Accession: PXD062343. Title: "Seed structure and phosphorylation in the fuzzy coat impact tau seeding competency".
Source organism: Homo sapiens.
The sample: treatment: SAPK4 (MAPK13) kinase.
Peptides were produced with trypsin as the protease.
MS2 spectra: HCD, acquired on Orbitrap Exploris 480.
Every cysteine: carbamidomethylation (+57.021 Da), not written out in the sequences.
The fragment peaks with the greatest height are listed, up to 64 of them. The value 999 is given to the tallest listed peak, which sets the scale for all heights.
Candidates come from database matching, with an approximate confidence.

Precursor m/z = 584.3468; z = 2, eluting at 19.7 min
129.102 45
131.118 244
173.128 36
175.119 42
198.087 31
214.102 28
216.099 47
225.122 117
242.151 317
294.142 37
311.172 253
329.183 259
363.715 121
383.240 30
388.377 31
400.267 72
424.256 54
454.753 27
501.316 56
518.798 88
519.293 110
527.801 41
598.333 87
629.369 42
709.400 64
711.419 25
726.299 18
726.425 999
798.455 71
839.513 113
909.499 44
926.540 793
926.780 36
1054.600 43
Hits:
* IQSLPQTPRK, probability 0.99
Modified residues: none | Molecular formula: C51H90N16O15 | Error: +1.6 ppm | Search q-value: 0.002 | Source protein: Mitogen-activated protein kinase 13 (MAPK13, O15264) | Residues: 259-268 | Organism: Homo sapiens | Neutral mass: 1166.679 Da | Specificity: one end was not made by the enzyme | Residues whose order the peaks leave open: P8-K10
Peaks accounted for:
- y1-H2O+, 129.102
- internal-QS-H2O, 198.087
- internal-QS, 216.099
- b2-NH3+, 225.122
- b2+, 242.151
- b3-H2O+, 311.172
- b3+, 329.183
- y6++, 363.715
- y3-NH3+, 383.240
- y3+, 400.267
- b4-H2O+, 424.256
- y4+, 501.316
- y9-H2O++, 518.798
- y9-NH3++, 519.293
- y9++, 527.801
- y5+, 629.369
- y6-NH3+, 709.400
- y6+, 726.425
- y7+, 839.513
- y8+, 926.540
- y9+, 1054.600